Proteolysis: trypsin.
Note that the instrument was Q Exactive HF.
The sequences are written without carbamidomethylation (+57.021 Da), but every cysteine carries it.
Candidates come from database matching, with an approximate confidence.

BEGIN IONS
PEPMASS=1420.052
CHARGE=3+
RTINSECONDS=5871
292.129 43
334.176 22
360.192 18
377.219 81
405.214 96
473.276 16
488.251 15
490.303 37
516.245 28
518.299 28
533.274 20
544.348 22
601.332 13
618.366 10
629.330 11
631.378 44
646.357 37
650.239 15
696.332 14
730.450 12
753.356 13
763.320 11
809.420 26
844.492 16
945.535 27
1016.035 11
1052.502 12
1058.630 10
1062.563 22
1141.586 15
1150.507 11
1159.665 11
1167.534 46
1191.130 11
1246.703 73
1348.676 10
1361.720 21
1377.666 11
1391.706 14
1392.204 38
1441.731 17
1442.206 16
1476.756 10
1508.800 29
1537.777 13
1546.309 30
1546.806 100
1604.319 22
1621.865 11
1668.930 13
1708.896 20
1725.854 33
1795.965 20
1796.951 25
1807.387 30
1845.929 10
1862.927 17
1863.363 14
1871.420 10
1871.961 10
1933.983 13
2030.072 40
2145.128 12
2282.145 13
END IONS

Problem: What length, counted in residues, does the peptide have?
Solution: 39 residues long.

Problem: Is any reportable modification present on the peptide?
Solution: No modifications to list.

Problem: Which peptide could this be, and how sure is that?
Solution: LAGYLQYNEDPIVSSDIVHNPHSSIFDSTLTNVSGNLIK
Probability: 99%

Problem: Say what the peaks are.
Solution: 292.129 (int QY), 334.176 (int GYL), 377.219 (a4), 405.214 (b4), 473.276 (y9^2), 490.303 (a5), 518.299 (b5), 544.348 (y5), 618.366 (a6), 629.330 (b6-NH3), 631.378 (y6), 646.357 (b6), 730.450 (y7), 809.420 (b7), 844.492 (y8), 945.535 (y9), 1052.502 (b9), 1058.630 (y10), 1150.507 (b10-NH3), 1159.665 (y11), 1167.534 (b10), 1246.703 (y12), 1361.720 (y13), 1377.666 (b12), 1391.706 (y26^2), 1392.204 (y26^2+i), 1476.756 (b13), 1508.800 (y14), 1537.777 (y29-NH3^2), 1546.309 (y29^2), 1546.806 (y29^2+i), 1621.865 (y15), 1708.896 (y16), 1795.965 (y17), 2030.072 (y19)